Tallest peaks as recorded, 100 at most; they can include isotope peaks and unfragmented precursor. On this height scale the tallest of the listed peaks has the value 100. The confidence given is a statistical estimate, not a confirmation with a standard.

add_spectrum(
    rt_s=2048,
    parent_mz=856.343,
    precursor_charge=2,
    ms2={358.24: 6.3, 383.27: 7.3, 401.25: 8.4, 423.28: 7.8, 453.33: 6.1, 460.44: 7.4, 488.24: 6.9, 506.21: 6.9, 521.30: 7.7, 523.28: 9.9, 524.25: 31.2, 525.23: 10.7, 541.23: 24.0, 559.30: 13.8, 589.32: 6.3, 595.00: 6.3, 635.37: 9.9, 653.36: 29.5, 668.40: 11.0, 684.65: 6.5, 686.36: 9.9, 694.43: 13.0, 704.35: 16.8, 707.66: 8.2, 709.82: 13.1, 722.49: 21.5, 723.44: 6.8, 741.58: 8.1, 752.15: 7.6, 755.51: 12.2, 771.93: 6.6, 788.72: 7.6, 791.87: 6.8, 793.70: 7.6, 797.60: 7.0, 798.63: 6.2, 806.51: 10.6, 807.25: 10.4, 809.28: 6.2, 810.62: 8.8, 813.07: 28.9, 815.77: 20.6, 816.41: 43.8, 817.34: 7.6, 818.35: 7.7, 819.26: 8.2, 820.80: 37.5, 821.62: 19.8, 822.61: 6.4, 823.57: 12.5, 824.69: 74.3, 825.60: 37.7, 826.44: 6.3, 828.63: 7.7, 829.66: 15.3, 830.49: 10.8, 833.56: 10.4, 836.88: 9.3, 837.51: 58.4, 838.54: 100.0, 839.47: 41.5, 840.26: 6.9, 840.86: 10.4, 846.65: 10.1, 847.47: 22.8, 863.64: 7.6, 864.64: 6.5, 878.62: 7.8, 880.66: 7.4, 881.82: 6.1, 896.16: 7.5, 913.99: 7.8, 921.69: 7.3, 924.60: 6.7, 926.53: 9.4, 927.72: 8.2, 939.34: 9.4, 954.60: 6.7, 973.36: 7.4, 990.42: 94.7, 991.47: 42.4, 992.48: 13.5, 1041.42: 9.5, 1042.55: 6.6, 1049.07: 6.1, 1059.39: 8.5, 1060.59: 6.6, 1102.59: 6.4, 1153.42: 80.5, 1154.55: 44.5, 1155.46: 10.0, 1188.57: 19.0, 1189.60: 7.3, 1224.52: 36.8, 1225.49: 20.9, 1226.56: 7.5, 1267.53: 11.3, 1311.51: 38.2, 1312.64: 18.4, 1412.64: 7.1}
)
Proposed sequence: SPDTSAYC[Propionamide]YETM[Oxidation]EK, 0.75
Neutral mass: 1710.671 Da
Peak annotations: y3 423.28, y4 524.25, y5 653.36, y6 816.41, y7 990.42, y8 1153.42, y9 1224.52, y10 1311.51, y11 1412.64, y13^2 813.07, b4 401.25, b5 488.24, b6 559.30, b9 1059.39, b10 1188.57, y4-H2O 506.21, y5-H2O 635.37, y7-NH3 973.36, y12-H2O^2 755.51, b4-H2O 383.27, b6-H2O 541.23, b7-H2O 704.35, b9-H2O 1041.42, prec-H2O^2 847.47, y4 isotope 525.23, y6 isotope 817.34, y7 isotope 991.47, b9-H2O isotope 1042.55, y8 isotope 1154.55, b10 isotope 1189.60, y9 isotope 1225.49, y10 isotope 1312.64

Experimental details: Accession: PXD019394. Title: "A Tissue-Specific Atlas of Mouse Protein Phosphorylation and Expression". Sample organism: Mus musculus. Sample conditions: run type: fraction series; material: brain; extract: whole proteome, in-gel tryptic digest; fraction: 1. Proteins were cut into peptides with trypsin. Spectra were recorded on LTQ Orbitrap using CID fragmentation. Fragment masses are of low resolution, good to about 0.5 m/z.